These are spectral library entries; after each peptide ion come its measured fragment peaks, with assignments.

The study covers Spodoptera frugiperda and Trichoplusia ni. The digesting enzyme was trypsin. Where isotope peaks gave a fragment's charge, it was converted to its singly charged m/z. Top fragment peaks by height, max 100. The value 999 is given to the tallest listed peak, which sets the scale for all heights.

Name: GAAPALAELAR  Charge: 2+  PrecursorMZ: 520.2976
110.072	92	?
112.087	20	imm(R-NH3)
115.087	57	?
116.071	32	?
120.081	175	?
127.087	111	?
129.066	414	b2
129.102	140	?
130.086	69	?
136.076	28	?
141.102	519	internal-AP-CO
147.113	124	?
155.081	246	?
156.113	24	?
157.134	38	internal-AL-CO
158.092	70	y1-NH3
169.097	700	internal-AP
169.133	27	?
173.128	65	?
175.119	367	y1
181.061	39	?
182.092	14	b3-H2O
183.113	25	?
183.149	14	?
185.129	54	internal-AL
185.165	475	?
186.123	32	?
187.108	39	?
197.128	27	?
199.071	16	?
199.180	105	?
200.103	125	b3
201.087	23	internal-AE
201.122	24	?
204.080	19	?
213.087	60	?
213.160	307	?
215.049	28	?
215.139	48	internal-EL-CO
217.082	71	?
225.099	17	?
226.119	44	?
227.103	14	?
227.175	59	?
229.130	49	y2-NH3
232.075	108	?
240.134	80	internal-AAP
243.133	46	internal-EL
245.076	33	?
246.127	30	?
246.156	50	y2
249.123	26	?
254.152	55	?
271.176	120	?
282.181	181	internal-PAL
288.203	37	?
297.155	38	b4
314.172	58	internal-LAE
325.224	40	?
326.244	33	?
327.129	35	?
341.182	39	?
342.215	38	y3-NH3
353.219	58	internal-APAL
356.216	19	?
359.193	116	?
359.240	169	y3
368.193	19	b5
385.209	37	internal-ALAE
410.242	14	?
416.214	80	?
428.262	46	?
431.208	33	?
454.274	22	?
473.235	218	?
482.260	48	internal-PALAE
488.283	209	y4
498.290	18	?
502.243	52	?
542.294	14	y5-NH3
546.301	16	?
559.320	670	y5
584.266	70	?
595.346	21	internal-PALAEL
602.278	179	?
634.302	48	?
655.380	14	y6-NH3
672.404	815	y6
680.380	21	?
682.352	18	?
698.301	17	?
715.361	216	?
743.440	772	y7
795.429	16	?
810.436	15	?
823.471	27	y8-NH3
828.446	290	?
840.493	999	y8
911.533	44	y9
941.530	51	?
Est. probability: 99%

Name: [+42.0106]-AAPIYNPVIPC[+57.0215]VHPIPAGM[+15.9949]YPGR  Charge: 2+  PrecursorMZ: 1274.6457
110.071	32	imm(H)
136.076	31	imm(Y)
169.097	38	?
169.133	113	?
175.119	49	y1
183.149	600	?
185.092	48	b2
197.128	192	?
211.144	425	?
212.103	78	?
216.122	18	?
235.119	25	?
250.118	32	?
254.150	57	a3
254.186	95	?
258.091	82	?
266.150	45	?
277.119	29	?
278.113	97	?
282.145	978	b3
282.178	96	?
294.144	40	?
310.212	79	internal-PVI
311.170	228	internal-NPV
329.193	156	y3
346.212	137	?
357.158	114	internal-PC[+57.0215]V
367.234	358	a4
374.207	265	internal-PIY
375.165	33	internal-YNP
379.235	19	internal-PIPA
391.196	19	internal-IYN
395.228	969	b4
407.223	21	?
417.250	31	?
424.254	71	internal-NPVI
425.160	45	?
443.228	120	?
445.243	33	internal-APIY
446.241	55	?
460.256	129	?
466.223	80	?
471.220	43	?
474.233	100	internal-YNPV
488.250	795	internal-PIYN
492.256	53	y4
494.217	157	internal-PC[+57.0215]VH
514.265	25	?
530.297	21	a5
531.294	38	?
558.288	465	b5
568.276	32	?
570.290	34	?
585.302	51	internal-PIYNP
587.318	27	?
591.270	22	internal-PC[+57.0215]VHP
607.302	28	?
632.314	32	y6-CH4SO
656.373	39	?
667.345	70	?
672.334	100	b6
676.358	35	?
684.370	131	internal-PIYNPV
696.311	25	y6
704.353	80	internal-PC[+57.0215]VHPI
755.407	31	?
769.372	63	?
780.424	21	?
797.455	55	?
800.404	281	y8-CH4SO
803.422	51	?
823.434	35	?
851.430	94	b8-NH3
864.402	231	y8
868.471	24	?
977.485	18	y9
982.516	19	?
1010.540	400	y10-CH4SO
1074.537	281	y10
1121.556	29	?
1147.598	183	y11-CH4SO
1193.587	22	?
1211.598	119	y11
1246.669	28	y12-CH4SO
1406.696	25	y13-CH4SO
1470.698	28	y13
1475.739	20	?
1486.726	38	?
1503.750	999	y14-CH4SO
1550.732	54	y14-NH3
1567.748	602	y14
1616.833	145	y15-CH4SO
1680.829	85	y15
1715.900	32	y16-CH4SO
1812.955	306	y17-CH4SO
1876.954	159	y17
1927.005	76	y18-CH4SO
1928.981	18	?
2090.062	33	y19-CH4SO
2484.280	37	?
Est. probability: 99%